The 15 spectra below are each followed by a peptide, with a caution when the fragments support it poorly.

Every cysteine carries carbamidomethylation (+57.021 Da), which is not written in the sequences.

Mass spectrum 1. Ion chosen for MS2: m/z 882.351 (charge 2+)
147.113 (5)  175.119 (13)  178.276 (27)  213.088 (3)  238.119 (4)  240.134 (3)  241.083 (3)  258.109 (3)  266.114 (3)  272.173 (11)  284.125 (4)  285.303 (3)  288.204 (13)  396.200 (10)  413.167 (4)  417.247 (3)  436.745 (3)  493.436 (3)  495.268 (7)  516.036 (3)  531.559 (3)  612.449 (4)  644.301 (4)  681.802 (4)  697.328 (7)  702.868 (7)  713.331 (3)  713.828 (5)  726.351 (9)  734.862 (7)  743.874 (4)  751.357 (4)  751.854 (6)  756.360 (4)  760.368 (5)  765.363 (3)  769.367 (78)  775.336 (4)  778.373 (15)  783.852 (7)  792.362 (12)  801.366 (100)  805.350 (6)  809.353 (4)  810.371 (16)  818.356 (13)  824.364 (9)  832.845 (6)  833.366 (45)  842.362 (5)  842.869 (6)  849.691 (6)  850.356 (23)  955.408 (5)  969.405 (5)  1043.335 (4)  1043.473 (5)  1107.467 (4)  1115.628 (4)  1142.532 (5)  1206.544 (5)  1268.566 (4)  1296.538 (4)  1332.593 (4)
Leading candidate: (ac)-ARGS(ph)VSDEEM(ox)M(ox)ELR (prob. 75%) / (ac)-ARGSVS(ph)DEEM(ox)M(ox)ELR (prob. 20%)
The doubt is over which residue is modified.
Ions assigned, assuming the first:
mz,ion
175.119,y(1)
288.204,y(2)
396.200,b(4)-H3PO4
417.247,y(3)
495.268,b(5)-H3PO4
697.328,b(7)-H3PO4
833.366,parent-H3PO4 2+
850.356,parent-CH4SO 2+
955.408,b(9)-H3PO4
969.405,y(7)
1107.467,y(9)-CH4SO
1206.544,y(10)-CH4SO

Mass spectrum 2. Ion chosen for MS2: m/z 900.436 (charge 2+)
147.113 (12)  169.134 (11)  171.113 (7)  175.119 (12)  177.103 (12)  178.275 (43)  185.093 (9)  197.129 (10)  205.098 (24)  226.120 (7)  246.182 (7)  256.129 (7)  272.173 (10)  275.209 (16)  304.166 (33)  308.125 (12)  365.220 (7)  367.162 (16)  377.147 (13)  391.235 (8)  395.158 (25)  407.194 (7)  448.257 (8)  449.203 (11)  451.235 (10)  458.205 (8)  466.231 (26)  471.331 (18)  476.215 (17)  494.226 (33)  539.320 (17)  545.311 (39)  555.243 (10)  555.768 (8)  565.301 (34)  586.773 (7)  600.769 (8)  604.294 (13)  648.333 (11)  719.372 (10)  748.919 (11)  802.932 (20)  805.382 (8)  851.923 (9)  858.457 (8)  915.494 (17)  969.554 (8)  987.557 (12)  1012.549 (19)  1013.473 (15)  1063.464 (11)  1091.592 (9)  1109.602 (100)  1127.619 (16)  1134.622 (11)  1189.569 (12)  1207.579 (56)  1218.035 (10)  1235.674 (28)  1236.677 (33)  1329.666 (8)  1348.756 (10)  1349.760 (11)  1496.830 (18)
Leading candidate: VSSGYVPPPVAT(ph)PFSSK (prob. 95%)
Intensity explained: 42% | Residues whose order the peaks leave open: V1-Y5, P9-T12, P13-S16
Ions assigned:
mz,ion
147.113,y(1)
256.129,b(3)-H2O
308.125,SGY internal
365.220,PPVA internal
391.235,VPPP internal
395.158,SSGY internal
407.194,SGYV internal
466.231,a(5)
476.215,b(5)-H2O
494.226,b(5)
555.768,y(10) 2+
565.301,y(5)
604.294,y(11) 2+
648.333,y(6)-H3PO4
719.372,y(7)-H3PO4
915.494,y(9)-H3PO4
1012.549,y(10)-H3PO4
1013.473,y(9)
1109.602,y(11)-H3PO4
1189.569,y(11)-H2O
1207.579,y(11)

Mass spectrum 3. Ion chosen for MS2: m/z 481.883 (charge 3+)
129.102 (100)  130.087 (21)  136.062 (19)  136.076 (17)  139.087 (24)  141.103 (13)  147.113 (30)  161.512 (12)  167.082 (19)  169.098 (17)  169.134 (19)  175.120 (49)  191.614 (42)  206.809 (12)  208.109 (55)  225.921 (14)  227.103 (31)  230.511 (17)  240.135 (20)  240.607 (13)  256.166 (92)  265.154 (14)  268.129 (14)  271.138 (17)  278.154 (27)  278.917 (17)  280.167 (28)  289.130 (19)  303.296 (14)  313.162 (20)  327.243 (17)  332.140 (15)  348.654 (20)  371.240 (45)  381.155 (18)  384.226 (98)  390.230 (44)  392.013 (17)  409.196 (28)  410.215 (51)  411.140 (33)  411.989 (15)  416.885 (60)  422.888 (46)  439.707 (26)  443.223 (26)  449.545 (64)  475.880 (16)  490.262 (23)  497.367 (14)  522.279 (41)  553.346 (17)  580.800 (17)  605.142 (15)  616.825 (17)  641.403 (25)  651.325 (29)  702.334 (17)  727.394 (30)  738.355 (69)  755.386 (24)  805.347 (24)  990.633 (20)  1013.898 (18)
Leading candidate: SRS(ph)PPTSELMMK (prob. 70%) / S(ph)RSPPTSELMMK (prob. 30%)
The doubt is over which residue is modified.
Ions assigned, assuming the first:
mz,ion
129.102,y(1)-H2O
130.087,y(1)-NH3
147.113,y(1)
278.154,y(2)
313.162,b(3)-H3PO4
409.196,y(3)
410.215,b(4)-H3PO4
411.140,b(3)
475.880,parent-H2O 3+
522.279,y(4)
651.325,y(5)
738.355,y(6)

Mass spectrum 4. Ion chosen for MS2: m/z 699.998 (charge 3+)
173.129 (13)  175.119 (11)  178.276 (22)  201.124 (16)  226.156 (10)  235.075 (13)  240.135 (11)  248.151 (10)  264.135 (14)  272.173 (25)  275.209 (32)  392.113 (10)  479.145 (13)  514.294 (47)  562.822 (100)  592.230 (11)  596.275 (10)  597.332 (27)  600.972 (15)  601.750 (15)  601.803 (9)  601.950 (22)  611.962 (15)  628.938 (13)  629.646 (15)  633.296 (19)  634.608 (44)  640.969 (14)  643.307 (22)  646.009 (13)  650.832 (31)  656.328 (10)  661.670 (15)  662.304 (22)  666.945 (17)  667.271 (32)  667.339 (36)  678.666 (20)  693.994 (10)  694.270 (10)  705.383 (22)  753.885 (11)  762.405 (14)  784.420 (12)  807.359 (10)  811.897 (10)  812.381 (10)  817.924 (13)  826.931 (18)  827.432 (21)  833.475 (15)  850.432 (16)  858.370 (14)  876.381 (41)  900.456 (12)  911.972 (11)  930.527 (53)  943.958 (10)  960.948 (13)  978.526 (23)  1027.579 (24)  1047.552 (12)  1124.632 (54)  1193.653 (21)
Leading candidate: LSM(ox)EDSKS(ph)PPPKATEEKK (prob. 98%)
Intensity explained: 58% | Residues whose order the peaks leave open: M3-D5, S6-K7, A13-E16
Ions assigned:
mz,ion
173.129,a(2)
201.124,b(2)
226.156,PK internal
235.075,SM(ox) internal
275.209,y(2)
392.113,M(ox)ED internal
479.145,SM(ox)ED internal
514.294,y(9) 2+
562.822,y(10) 2+
592.230,b(5)
597.332,y(11)-H3PO4 2+
633.296,y(16) 3+
656.328,PKATEE internal
662.304,y(17) 3+
667.339,parent-H3PO4 3+
678.666,parent-CH4SO 3+
693.994,parent-H2O 3+
705.383,y(6)
753.885,y(13) 2+
762.405,y(14)-H3PO4 2+
807.359,b(7)
826.931,y(15)-H3PO4 2+
827.432,y(15)-H3PO4 2+ isotope
833.475,y(7)
876.381,b(8)-H3PO4
900.456,y(16)-H3PO4 2+
930.527,y(8)
943.958,y(17)-H3PO4 2+
1027.579,y(9)
1124.632,y(10)
1193.653,y(11)-H3PO4

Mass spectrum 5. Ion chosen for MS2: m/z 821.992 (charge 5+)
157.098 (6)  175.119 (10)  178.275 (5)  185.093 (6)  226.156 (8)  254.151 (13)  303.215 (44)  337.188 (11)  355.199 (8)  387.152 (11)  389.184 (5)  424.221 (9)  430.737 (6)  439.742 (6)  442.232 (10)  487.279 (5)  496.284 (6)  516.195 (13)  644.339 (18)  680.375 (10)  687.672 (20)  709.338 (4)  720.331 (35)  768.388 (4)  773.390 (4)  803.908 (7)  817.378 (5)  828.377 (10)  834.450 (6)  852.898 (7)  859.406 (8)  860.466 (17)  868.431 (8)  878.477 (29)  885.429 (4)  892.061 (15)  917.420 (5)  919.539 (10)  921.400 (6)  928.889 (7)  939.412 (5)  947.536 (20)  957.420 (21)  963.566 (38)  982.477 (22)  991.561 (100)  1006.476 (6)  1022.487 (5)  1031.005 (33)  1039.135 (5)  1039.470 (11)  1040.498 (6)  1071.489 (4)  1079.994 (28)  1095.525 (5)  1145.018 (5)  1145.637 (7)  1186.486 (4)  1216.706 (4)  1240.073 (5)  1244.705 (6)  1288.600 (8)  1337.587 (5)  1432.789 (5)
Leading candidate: unidentified

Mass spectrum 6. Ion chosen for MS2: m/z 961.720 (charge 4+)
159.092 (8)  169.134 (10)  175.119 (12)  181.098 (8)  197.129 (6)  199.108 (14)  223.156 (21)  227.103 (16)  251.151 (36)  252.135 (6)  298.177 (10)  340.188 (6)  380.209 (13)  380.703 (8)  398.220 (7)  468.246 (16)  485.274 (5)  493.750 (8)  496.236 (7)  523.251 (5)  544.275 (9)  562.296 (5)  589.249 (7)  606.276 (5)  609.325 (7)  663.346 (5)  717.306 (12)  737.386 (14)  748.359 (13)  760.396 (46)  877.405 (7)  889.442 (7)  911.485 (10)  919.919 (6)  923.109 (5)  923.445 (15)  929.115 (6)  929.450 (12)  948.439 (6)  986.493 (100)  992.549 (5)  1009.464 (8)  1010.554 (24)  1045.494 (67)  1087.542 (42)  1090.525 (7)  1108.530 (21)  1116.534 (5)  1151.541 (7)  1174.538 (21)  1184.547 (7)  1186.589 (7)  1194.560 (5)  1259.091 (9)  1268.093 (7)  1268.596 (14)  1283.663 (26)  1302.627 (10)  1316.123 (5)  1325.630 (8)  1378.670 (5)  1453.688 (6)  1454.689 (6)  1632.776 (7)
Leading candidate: not identified

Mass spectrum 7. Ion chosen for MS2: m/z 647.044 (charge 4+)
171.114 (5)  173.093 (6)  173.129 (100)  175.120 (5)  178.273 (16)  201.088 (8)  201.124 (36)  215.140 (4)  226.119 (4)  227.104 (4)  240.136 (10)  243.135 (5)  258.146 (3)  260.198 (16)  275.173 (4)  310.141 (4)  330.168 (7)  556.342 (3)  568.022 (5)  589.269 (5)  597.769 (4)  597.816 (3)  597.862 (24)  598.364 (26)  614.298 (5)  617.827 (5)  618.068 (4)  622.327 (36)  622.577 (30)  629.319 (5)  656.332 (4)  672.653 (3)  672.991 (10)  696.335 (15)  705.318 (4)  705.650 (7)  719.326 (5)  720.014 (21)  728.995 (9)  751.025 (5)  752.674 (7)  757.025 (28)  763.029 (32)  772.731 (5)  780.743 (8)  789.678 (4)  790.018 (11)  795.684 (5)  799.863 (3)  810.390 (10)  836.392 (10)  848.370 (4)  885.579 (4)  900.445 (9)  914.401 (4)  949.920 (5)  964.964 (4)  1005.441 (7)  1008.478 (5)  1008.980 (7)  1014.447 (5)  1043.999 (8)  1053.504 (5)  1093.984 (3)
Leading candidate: SLEAASEKYS(ph)EKEDKYEEEIK (prob. 98%)
Intensity explained: 39% | Residues whose order the peaks leave open: S1-L2, S6-K15, Y16-E19, I20-K21
Ions assigned:
mz,ion
173.129,a(2)
201.124,b(2)
260.198,y(2)
330.168,b(3)
589.269,b(11)-H3PO4 2+
629.319,y(5)-H2O
705.318,y(16) 3+
705.650,y(16) 3+ isotope
728.995,y(17) 3+
752.674,y(18) 3+
795.684,y(19) 3+
810.390,y(6)
836.392,y(13)-H3PO4 2+
900.445,y(14)-H3PO4 2+
964.964,y(15)-H3PO4 2+
1005.441,y(15)-NH3 2+
1008.478,y(16)-H3PO4 2+
1008.980,y(16)-H3PO4 2+ isotope
1043.999,y(17)-H3PO4 2+

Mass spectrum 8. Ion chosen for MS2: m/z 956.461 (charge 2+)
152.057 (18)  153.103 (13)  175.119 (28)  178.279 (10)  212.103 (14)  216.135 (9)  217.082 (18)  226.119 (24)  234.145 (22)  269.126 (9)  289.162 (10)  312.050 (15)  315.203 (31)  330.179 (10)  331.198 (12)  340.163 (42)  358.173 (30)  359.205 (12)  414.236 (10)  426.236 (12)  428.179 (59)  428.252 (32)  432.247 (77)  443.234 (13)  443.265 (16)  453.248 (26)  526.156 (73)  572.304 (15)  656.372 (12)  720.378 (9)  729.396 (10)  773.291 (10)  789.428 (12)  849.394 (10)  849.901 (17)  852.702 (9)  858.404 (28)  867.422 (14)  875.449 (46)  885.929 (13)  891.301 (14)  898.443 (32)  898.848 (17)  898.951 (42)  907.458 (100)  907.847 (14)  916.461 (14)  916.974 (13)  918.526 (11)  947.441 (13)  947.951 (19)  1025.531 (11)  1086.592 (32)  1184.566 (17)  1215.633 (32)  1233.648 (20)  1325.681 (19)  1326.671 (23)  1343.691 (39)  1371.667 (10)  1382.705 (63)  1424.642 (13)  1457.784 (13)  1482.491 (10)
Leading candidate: unidentified

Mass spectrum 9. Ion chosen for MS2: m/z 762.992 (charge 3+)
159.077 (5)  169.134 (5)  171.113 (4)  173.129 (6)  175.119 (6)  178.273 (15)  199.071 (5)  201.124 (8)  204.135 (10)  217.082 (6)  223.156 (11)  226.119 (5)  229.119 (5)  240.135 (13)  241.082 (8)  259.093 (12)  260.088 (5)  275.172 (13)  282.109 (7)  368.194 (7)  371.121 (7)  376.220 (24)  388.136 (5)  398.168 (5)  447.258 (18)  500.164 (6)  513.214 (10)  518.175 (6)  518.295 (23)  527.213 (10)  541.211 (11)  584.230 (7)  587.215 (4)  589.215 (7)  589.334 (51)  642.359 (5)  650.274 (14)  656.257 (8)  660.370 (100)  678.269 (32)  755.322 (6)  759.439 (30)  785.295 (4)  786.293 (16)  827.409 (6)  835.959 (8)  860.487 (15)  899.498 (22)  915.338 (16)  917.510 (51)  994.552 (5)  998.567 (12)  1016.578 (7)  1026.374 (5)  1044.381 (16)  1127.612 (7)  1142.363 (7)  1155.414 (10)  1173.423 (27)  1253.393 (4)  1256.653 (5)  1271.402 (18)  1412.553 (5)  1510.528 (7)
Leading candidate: GDSEEAS(ph)GAEEEVGTVAAAATAGK (prob. 99%)
Intensity explained: 73% | Residues whose order the peaks leave open: G1-S3, S7-E11, G23-K24
Ions assigned:
mz,ion
159.077,GT internal
171.113,VA internal
173.129,TV-CO internal
199.071,SE-H2O internal
201.124,TV internal
204.135,y(2)
217.082,SE internal
229.119,EV internal
241.082,EE-H2O internal
259.093,EE internal
260.088,b(3)
275.172,y(3)
371.121,b(4)-H2O
376.220,y(4)
388.136,EEE internal
447.258,y(5)
500.164,b(5)-H2O
518.175,b(5)
518.295,y(6)
589.215,b(6)
589.334,y(7)
642.359,y(8)-H2O
660.370,y(8)
759.439,y(9)
786.293,b(9)-H3PO4
860.487,y(10)
899.498,y(11)-H2O
915.338,b(10)-H3PO4
917.510,y(11)
998.567,y(12)-H2O
1016.578,y(12)
1044.381,b(11)-H3PO4
1127.612,y(13)-H2O
1142.363,b(11)
1173.423,b(12)-H3PO4
1253.393,b(12)-H2O
1256.653,y(14)-H2O
1271.402,b(12)
1510.528,b(15)-H2O

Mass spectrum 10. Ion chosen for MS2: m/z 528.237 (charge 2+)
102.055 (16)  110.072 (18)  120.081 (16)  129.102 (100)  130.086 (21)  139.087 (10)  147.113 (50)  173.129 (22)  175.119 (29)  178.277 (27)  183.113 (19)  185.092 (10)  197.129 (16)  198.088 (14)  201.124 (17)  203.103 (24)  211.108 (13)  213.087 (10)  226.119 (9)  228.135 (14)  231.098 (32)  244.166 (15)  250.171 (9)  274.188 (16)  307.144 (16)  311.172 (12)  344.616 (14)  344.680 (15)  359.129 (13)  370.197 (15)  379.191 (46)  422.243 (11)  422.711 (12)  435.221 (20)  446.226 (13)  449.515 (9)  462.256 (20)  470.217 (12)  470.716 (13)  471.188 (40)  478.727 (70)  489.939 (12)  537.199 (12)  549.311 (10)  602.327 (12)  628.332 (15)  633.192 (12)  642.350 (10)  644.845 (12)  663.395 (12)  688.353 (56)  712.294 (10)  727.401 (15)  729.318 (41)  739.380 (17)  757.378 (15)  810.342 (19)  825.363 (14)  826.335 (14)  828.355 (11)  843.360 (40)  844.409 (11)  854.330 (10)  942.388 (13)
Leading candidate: LSS(ph)PESEVK (prob. 98%)
Intensity explained: 34% | Residues whose order the peaks leave open: P4-E5, S6-V8
Ions assigned:
mz,ion
102.055,immonium E
129.102,y(1)-H2O
130.086,y(1)-NH3
147.113,y(1)
173.129,a(2)
183.113,b(2)-H2O
201.124,b(2)
344.680,y(6) 2+
379.191,y(7)-H3PO4 2+
422.711,y(8)-H3PO4 2+
462.256,y(4)
688.353,y(6)
757.378,y(7)-H3PO4
844.409,y(8)-H3PO4
942.388,y(8)

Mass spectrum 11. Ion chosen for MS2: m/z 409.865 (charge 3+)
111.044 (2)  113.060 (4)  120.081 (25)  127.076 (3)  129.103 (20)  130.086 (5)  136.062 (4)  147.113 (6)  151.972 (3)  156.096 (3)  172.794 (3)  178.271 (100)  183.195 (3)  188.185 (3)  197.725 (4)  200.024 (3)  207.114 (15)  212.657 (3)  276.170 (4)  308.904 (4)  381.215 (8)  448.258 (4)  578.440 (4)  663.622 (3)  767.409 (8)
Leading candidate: no peptide assigned

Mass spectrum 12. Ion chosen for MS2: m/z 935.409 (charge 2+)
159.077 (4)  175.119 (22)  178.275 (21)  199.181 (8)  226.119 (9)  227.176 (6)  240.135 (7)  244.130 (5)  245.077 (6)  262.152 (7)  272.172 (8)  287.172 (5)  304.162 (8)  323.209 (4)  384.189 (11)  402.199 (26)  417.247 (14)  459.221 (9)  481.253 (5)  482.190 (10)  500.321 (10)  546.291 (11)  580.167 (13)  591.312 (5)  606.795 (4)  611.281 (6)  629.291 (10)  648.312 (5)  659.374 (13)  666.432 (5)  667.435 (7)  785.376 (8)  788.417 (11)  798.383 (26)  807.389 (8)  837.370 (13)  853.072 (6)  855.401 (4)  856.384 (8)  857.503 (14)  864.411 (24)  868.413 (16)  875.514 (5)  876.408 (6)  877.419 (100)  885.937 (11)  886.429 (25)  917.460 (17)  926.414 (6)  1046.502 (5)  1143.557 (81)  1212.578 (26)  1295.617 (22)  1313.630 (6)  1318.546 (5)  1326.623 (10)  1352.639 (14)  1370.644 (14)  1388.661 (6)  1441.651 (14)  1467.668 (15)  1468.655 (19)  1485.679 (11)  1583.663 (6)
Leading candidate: SAKDGTS(ph)PEEEIEIER (prob. 98%)
Intensity explained: 43% | Residues whose order the peaks leave open: S1-A2, T6-S7
Ions assigned:
mz,ion
159.077,b(2)
175.119,y(1)
244.130,KD internal
287.172,b(3)
304.162,y(2)
384.189,b(4)-H2O
402.199,b(4)
417.247,y(3)
459.221,b(5)
546.291,y(4)
606.795,y(10)-H3PO4 2+
629.291,b(7)-H3PO4
659.374,y(5)
788.417,y(6)
807.389,y(14)-H3PO4 2+
856.384,y(14) 2+
886.429,parent-H3PO4 2+
917.460,y(7)
926.414,parent-H2O 2+
1046.502,y(8)
1143.557,y(9)
1212.578,y(10)-H3PO4
1313.630,y(11)-H3PO4
1370.644,y(12)-H3PO4
1485.679,y(13)-H3PO4
1583.663,y(13)

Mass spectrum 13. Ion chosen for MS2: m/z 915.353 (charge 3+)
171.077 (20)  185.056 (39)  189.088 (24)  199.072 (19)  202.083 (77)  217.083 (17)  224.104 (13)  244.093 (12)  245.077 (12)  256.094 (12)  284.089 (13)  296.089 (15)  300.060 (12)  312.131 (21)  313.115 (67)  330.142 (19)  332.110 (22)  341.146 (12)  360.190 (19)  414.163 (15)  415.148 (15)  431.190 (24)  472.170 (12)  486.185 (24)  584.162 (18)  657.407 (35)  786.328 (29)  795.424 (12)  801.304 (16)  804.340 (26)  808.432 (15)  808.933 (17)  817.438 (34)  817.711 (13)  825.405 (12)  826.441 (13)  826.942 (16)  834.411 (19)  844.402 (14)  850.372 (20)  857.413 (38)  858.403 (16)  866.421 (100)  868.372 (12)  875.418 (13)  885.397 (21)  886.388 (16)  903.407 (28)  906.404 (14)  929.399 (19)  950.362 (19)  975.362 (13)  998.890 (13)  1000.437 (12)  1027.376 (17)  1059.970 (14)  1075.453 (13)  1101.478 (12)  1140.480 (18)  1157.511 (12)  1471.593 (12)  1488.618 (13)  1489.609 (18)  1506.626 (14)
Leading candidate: no reliable match

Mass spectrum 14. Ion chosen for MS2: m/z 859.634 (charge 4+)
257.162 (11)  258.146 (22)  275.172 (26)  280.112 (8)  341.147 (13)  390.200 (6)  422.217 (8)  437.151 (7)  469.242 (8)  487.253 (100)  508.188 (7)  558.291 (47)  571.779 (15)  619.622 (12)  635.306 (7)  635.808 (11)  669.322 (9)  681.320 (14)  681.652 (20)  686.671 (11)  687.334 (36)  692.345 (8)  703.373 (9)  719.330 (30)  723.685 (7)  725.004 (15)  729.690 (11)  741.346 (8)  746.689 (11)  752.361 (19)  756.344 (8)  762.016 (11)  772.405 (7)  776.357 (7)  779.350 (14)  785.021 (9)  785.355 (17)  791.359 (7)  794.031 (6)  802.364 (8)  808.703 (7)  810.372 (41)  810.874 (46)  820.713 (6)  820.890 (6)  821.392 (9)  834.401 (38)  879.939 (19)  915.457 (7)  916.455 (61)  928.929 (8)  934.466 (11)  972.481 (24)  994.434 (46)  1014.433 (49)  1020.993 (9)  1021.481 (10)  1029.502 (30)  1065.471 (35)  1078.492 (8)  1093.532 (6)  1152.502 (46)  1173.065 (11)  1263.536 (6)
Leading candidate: FLSRS(ph)VEDVRPHHTDANNQSACFEAPDQK (prob. 50%) / FLS(ph)RSVEDVRPHHTDANNQSACFEAPDQK (prob. 50%)
The doubt is over which residue is modified.
Ions assigned, assuming the first:
mz,ion
257.162,y(2)-H2O
258.146,y(2)-NH3
275.172,y(2)
341.147,PDQ internal
390.200,y(3)
437.151,CFE internal
469.242,y(4)-H2O
487.253,y(4)
508.188,ACFE internal
558.291,y(5)
619.622,b(15) 3+
635.306,b(10) 2+
669.322,y(6)-H2O
681.320,b(17) 3+
681.652,b(17) 3+ isotope
687.334,y(6)
703.373,b(12)-H3PO4 2+
719.330,b(18) 3+
752.361,b(12) 2+
762.016,b(19) 3+
820.890,b(13) 2+
821.392,b(13) 2+ isotope
834.401,y(7)
879.939,b(15)-H3PO4 2+
915.457,b(16)-H3PO4 2+
916.455,b(8)-H3PO4
928.929,b(15) 2+
972.481,b(17)-H3PO4 2+
994.434,y(8)
1014.433,b(8)
1029.502,b(18)-H3PO4 2+
1065.471,y(9)
1078.492,b(18) 2+
1093.532,b(19)-H3PO4 2+
1152.502,y(10)
1263.536,y(11)-NH3

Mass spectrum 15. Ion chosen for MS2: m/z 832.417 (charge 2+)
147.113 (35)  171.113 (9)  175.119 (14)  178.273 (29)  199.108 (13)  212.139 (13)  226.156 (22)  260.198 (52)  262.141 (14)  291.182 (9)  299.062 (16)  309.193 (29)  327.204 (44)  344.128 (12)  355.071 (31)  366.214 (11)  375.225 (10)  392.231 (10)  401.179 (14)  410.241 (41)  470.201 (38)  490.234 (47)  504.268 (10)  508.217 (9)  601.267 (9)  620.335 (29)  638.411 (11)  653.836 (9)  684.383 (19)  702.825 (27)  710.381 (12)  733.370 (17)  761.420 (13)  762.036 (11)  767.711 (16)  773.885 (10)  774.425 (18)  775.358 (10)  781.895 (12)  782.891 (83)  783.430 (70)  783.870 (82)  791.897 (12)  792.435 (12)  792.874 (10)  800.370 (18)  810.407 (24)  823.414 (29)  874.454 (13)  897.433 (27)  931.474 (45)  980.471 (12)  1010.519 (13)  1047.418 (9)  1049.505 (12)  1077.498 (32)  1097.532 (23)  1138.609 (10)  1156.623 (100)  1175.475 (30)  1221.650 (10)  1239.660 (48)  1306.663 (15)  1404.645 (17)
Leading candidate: TPKT(ph)PKGPSSVEDIK (prob. 99%)
Intensity explained: 49% | Residues whose order the peaks leave open: P5-K6, P8-V11
Ions assigned:
mz,ion
147.113,y(1)
171.113,a(2)
199.108,b(2)
226.156,PK internal
260.198,y(2)
309.193,b(3)-H2O
327.204,b(3)
375.225,y(3)
410.241,b(4)-H3PO4
504.268,y(4)
508.217,b(4)
620.335,y(12)-H3PO4 2+
653.836,b(13)-H3PO4 2+
684.383,y(13)-H3PO4 2+
702.825,b(13) 2+
710.381,b(14)-H3PO4 2+
733.370,b(6)
781.895,y(14) 2+
783.430,parent-H3PO4 2+
823.414,parent-H2O 2+
874.454,y(8)
931.474,y(9)
1138.609,y(11)-H2O
1156.623,y(11)
1239.660,y(12)-H3PO4
1306.663,b(13)-H3PO4
1404.645,b(13)

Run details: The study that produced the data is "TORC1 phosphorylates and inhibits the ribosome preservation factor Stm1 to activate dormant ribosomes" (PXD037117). The study covers Saccharomyces cerevisiae and Homo sapiens. The study asks how TORC1 controls dormant ribosomes held by the preservation factor Stm1 under rapamycin or nitrogen starvation, and whether TORC1 phosphorylates Stm1 on re-feeding; the mammalian ortholog SERBP1 is also studied. Instrument of acquisition: Orbitrap Fusion Lumos.